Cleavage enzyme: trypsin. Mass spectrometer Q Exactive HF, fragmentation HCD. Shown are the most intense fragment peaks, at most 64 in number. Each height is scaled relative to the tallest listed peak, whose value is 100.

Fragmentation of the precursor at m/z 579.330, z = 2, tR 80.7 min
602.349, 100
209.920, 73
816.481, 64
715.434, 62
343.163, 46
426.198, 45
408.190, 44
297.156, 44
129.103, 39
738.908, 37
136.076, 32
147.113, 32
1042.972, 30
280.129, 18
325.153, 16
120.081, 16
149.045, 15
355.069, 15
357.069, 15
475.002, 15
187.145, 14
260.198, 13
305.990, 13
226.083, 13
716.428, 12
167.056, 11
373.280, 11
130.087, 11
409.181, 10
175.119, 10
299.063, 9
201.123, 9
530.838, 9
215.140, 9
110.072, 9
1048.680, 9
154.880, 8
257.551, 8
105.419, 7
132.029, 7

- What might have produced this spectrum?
  QNVTINDIIK (prob. 0.99)

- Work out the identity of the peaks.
  y1-H2O at 129.103 | y1-NH3 at 130.087 | y1 at 147.113 | b2-NH3 at 226.083 | y2 at 260.198 | b3-NH3 at 325.153 | int. IND at 343.163 | y3 at 373.280 | b4-NH3 at 426.198 | y5 at 602.349 | y6 at 715.434 | y7 at 816.481